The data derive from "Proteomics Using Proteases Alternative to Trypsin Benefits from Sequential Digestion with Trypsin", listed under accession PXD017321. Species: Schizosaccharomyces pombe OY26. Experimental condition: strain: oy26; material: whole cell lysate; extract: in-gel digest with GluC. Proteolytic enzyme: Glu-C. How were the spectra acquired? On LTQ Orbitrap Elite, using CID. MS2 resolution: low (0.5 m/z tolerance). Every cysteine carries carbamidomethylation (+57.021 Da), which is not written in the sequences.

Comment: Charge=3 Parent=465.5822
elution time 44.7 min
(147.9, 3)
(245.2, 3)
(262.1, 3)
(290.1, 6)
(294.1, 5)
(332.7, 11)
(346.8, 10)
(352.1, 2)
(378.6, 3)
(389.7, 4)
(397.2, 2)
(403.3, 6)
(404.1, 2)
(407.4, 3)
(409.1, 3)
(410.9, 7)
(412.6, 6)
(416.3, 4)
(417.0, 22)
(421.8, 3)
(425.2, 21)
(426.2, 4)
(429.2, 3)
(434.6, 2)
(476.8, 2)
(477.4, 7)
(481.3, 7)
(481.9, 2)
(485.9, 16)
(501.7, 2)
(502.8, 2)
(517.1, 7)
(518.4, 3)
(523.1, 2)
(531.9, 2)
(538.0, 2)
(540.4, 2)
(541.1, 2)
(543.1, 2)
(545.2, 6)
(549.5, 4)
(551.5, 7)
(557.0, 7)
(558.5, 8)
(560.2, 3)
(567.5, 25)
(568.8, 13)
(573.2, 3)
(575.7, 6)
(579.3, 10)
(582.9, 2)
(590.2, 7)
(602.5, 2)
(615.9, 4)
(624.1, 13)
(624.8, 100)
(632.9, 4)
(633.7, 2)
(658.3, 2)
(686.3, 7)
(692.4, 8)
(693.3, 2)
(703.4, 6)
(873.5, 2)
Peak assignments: y2 262.1, y5 590.2, y6 703.4, y8 873.5, y9²⁺ 485.9, b2 294.1, b3 425.2, b5 579.3, b6 692.4, b6²⁺ 346.8, b7²⁺ 403.3, b8²⁺ 481.3, b10²⁺ 567.5, b11²⁺ 624.8, y5-NH3 573.2, b10-H2O²⁺ 558.5, b3 isotope 426.2, b6 isotope 693.3
Suggested sequence: RHMPGLIRATNE - 99%
Monoisotopic mass: 1393.7249 Da
Precursor mass error: -0.1 ppm
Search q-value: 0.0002
Protein match: Inorganic pyrophosphatase (ppa1, P19117)
Protein positions: 178-189
Observed mass: 1393.725 Da